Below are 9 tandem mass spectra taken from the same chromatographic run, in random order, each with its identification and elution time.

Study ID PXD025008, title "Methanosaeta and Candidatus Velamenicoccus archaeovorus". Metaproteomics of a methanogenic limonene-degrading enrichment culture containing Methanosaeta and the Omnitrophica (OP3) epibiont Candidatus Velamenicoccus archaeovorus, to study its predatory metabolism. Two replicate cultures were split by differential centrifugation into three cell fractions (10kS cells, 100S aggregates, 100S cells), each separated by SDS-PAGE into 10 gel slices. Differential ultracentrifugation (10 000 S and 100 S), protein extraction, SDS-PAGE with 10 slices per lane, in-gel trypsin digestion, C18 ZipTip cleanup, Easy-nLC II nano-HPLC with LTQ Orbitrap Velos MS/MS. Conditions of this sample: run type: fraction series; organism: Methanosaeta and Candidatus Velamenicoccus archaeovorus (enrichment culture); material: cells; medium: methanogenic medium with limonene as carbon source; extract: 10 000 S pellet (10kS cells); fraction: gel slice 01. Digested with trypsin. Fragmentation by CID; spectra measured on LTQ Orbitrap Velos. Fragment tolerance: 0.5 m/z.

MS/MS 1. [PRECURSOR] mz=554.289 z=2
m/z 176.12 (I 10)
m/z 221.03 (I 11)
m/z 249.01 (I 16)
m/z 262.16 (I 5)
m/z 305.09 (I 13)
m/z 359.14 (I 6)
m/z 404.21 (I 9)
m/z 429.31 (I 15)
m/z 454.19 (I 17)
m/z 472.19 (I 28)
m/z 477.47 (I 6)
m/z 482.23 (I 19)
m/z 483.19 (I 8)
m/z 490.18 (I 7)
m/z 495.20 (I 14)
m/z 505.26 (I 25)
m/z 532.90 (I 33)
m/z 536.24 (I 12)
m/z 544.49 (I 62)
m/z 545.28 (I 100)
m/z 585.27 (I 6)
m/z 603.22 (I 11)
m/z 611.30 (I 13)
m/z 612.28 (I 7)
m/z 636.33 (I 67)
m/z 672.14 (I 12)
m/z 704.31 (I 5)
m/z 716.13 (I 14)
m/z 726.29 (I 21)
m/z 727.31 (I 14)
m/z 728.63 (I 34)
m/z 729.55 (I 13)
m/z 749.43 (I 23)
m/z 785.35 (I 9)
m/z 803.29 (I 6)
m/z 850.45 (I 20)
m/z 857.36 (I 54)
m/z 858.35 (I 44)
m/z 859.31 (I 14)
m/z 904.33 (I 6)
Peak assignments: 305.09 = y3; 404.21 = y4; 505.26 = y5; 636.33 = y6; 749.43 = y7; 850.45 = y8; 490.18 = y9++; 359.14 = b4; 472.19 = b5; 603.22 = b6; 704.31 = b7; 803.29 = b8; 904.33 = b9; 454.19 = b5-H2O; 585.27 = b6-H2O; 785.35 = b8-H2O; 545.28 = parent-H2O++
Plausible peptides:
1. AGETLMTVTGK - secure, 99%
tR = 32.4 min

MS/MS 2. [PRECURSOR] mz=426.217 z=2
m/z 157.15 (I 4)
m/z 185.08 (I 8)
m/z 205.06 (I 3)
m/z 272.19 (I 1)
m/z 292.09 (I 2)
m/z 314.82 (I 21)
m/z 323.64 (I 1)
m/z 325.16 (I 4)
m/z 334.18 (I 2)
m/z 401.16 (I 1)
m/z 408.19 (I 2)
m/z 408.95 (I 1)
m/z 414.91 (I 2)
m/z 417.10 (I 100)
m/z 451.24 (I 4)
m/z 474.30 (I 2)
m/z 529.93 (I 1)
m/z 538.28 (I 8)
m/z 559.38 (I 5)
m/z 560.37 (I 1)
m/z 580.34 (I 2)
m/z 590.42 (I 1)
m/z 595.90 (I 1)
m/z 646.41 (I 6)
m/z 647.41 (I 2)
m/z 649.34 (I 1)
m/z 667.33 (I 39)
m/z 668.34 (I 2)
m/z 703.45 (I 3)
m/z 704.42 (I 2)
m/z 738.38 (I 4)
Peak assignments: 451.24 = y3; 580.34 = y4; 667.33 = y5; 738.38 = y6; 185.08 = b2; 325.16 = y5-H2O++; 417.10 = parent-H2O++; 668.34 = y5 13C
Plausible peptides:
1. LASEFER - secure, 98%
tR = 22.5 min

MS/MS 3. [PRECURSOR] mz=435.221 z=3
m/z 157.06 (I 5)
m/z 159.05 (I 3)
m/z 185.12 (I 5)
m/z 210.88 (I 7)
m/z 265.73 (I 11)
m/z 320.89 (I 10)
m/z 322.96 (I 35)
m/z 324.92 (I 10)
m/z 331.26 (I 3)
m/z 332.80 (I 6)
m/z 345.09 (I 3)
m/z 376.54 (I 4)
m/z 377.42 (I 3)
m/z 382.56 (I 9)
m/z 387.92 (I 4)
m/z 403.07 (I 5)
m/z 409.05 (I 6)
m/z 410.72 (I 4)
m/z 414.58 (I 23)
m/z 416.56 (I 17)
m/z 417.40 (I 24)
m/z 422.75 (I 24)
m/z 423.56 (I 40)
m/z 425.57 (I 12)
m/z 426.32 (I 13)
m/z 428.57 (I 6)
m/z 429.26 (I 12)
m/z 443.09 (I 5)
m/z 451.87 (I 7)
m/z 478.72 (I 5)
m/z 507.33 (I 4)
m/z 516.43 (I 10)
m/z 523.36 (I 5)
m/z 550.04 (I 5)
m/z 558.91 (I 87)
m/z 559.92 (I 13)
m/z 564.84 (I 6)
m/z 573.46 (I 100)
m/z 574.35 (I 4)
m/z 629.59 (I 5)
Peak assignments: 331.26 = y3; 322.96 = y6++; 451.87 = y8++; 516.43 = y9++; 573.46 = y10++; 382.56 = y10+++; 416.56 = y11+++; 159.05 = b2; 423.56 = b8++; 265.73 = y5++ or b5++; 429.26 = parent-H2O+++
Plausible peptides:
1. GTNEQEDAKLAK - secure, 99%
tR = 11.0 min

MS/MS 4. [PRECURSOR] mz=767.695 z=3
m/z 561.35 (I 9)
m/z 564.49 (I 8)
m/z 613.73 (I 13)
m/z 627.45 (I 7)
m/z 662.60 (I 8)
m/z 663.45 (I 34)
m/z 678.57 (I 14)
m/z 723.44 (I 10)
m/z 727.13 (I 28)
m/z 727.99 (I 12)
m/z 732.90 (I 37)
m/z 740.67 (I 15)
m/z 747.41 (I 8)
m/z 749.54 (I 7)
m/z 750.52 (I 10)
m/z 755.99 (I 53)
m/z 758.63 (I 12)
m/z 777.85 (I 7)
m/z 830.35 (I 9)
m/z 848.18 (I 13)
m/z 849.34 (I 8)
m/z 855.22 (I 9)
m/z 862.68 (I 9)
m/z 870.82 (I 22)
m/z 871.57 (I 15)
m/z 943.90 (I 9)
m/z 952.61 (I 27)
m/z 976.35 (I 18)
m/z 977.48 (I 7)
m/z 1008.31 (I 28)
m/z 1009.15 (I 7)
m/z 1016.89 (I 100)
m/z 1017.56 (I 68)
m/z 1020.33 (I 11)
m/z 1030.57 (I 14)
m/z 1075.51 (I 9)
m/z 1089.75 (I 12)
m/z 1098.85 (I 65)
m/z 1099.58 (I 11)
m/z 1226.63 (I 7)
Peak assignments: 561.35 = y4; 747.41 = y5; 848.18 = y6; 976.35 = y7; 1075.51 = y8; 1030.57 = b9; 564.49 = b10++; 1226.63 = b11; 613.73 = b11++; 663.45 = b12++; 777.85 = b14++; 870.82 = b15++; 952.61 = b16++; 1016.89 = b17++; 1098.85 = b18++; 830.35 = y6-H2O; 849.34 = y6 13C; 977.48 = y7 13C
Plausible peptides:
1. MVENVAKEEPVVQTWYEYS - secure, 99%
tR = 60.7 min

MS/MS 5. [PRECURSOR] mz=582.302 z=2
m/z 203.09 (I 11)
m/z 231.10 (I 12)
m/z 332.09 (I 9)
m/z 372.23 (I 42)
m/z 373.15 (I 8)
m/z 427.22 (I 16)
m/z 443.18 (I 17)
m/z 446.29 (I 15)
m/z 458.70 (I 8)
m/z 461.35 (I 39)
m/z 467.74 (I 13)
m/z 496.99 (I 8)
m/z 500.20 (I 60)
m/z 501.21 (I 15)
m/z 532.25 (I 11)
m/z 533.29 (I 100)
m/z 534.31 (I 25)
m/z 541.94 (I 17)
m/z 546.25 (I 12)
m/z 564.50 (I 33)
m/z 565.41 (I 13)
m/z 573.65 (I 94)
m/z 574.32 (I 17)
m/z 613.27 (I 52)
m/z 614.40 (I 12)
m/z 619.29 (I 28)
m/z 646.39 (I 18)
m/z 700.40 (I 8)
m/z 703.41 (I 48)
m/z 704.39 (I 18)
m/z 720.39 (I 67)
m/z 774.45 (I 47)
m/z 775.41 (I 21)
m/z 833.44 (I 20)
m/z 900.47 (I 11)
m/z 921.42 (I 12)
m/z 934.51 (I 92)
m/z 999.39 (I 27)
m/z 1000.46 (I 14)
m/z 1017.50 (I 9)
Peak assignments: 446.29 = y4; 533.29 = y5; 646.39 = y6; 703.41 = y7; 774.45 = y8; 921.42 = y9; 1017.50 = b10; 372.23 = b3-H2O; 443.18 = b4-H2O; 500.20 = b5-H2O; 613.27 = b6-H2O; 700.40 = b7-H2O; 900.47 = b9-H2O; 461.35 = y9++ or b4; 573.65 = parent-H2O++; 373.15 = b3-H2O 13C; 501.21 = b5-H2O 13C; 534.31 = y5 13C; 614.40 = b6-H2O 13C; 704.39 = y7 13C; 775.41 = y8 13C
Plausible peptides:
1. ELM(ox)AGLSEAVK - secure, 99%
tR = 32.3 min

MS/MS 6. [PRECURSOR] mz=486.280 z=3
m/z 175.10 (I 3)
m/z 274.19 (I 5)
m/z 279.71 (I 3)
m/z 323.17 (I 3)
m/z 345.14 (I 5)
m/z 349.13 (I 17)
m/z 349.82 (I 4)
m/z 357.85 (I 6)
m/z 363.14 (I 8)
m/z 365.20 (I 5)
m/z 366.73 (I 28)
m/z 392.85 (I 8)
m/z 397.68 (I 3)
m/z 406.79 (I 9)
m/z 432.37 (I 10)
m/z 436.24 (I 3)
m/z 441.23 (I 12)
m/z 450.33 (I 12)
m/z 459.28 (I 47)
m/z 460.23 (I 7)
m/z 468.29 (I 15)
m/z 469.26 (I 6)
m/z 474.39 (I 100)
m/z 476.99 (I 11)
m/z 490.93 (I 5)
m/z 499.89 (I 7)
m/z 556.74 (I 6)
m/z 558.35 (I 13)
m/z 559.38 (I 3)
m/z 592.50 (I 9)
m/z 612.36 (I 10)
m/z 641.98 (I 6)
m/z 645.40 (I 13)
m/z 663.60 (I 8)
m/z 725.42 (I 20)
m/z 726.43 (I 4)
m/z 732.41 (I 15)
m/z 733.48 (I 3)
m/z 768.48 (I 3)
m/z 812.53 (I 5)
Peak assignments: 175.10 = y1; 274.19 = y2; 345.14 = y3; 459.28 = y4; 558.35 = y5; 279.71 = y5++; 645.40 = y6; 323.17 = y6++; 732.41 = y7; 366.73 = y7++; 612.36 = b6; 725.42 = b7; 363.14 = b7++; 812.53 = b8; 406.79 = b8++; 450.33 = b9++; 592.50 = b12++; 641.98 = b13++; 490.93 = b10-H2O++; 441.23 = y4-H2O or b9-H2O++; 460.23 = y4 13C; 559.38 = y5 13C; 726.43 = b7 13C; 733.48 = y7 13C
Plausible peptides:
1. GIRDLGISSVNAVR - secure, 99%
tR = 42.3 min

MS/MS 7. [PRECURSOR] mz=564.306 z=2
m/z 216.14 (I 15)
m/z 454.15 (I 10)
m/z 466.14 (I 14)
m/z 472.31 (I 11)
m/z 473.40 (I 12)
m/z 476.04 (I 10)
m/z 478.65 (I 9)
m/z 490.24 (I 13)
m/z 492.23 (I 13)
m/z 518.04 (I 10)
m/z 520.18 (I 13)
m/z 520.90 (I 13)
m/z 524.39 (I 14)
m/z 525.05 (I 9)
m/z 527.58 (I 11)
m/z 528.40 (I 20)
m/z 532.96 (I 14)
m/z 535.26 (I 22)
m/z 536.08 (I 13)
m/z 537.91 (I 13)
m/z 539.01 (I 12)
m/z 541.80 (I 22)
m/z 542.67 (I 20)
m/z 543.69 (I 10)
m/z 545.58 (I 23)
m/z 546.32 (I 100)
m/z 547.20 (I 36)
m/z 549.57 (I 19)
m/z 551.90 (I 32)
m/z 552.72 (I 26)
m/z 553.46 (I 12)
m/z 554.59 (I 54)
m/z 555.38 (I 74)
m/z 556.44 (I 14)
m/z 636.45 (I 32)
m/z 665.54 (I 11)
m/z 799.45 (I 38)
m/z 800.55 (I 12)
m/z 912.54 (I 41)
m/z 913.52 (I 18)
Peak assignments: 535.26 = y5; 636.45 = y6; 799.45 = y7; 912.54 = y8; 520.90 = y9++; 216.14 = b2; 492.23 = b4; 555.38 = parent-H2O++; 800.55 = y7 13C; 913.52 = y8 13C
Plausible peptides:
1. SKIYTTSATR - secure, 99%
tR = 11.0 min

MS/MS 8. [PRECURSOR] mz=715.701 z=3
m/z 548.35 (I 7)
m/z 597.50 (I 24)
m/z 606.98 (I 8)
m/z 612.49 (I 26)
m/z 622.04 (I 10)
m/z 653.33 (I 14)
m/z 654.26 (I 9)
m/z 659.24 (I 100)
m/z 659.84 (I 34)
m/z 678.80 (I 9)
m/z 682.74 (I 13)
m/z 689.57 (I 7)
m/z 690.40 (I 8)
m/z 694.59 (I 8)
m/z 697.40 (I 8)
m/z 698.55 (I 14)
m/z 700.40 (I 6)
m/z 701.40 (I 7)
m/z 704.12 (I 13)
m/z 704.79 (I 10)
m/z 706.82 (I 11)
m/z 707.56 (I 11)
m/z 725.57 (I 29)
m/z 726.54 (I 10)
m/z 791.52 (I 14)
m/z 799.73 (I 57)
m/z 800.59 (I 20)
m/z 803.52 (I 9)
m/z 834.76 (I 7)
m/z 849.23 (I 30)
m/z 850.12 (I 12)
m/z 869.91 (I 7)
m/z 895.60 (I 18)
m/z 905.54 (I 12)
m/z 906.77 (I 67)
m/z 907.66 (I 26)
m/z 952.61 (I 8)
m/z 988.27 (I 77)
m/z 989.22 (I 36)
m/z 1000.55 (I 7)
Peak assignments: 700.40 = y6; 597.50 = y11++; 682.74 = y13++; 849.23 = y16++; 906.77 = y17++; 988.27 = y18++; 659.24 = y18+++; 548.35 = b5; 952.61 = b9; 799.73 = y15++ or y7
Plausible peptides:
1. GLYDVM(ox)SGIGAHEVIIETPK - secure, 99%
tR = 53.8 min

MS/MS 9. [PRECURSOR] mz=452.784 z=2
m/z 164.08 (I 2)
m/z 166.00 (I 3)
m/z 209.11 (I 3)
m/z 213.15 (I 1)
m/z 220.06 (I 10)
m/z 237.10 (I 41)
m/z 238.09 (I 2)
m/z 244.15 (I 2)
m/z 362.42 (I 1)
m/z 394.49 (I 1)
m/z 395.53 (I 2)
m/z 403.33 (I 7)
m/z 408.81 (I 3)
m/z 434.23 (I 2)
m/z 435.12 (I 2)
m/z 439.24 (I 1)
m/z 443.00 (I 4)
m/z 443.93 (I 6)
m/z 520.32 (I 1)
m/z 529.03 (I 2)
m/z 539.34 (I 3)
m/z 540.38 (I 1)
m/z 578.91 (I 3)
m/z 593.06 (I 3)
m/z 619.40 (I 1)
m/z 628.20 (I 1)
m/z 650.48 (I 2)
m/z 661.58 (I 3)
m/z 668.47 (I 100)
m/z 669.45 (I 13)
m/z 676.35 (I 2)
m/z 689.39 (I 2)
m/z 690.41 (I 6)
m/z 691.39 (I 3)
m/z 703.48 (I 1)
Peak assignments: 668.47 = y6; 403.33 = y7++; 237.10 = b2; 661.58 = b6; 220.06 = b2-NH3; 209.11 = a2; 443.93 = parent-H2O++; 669.45 = y6 13C
Plausible peptides:
1. VHPTLLPK - secure, 99%
tR = 20.8 min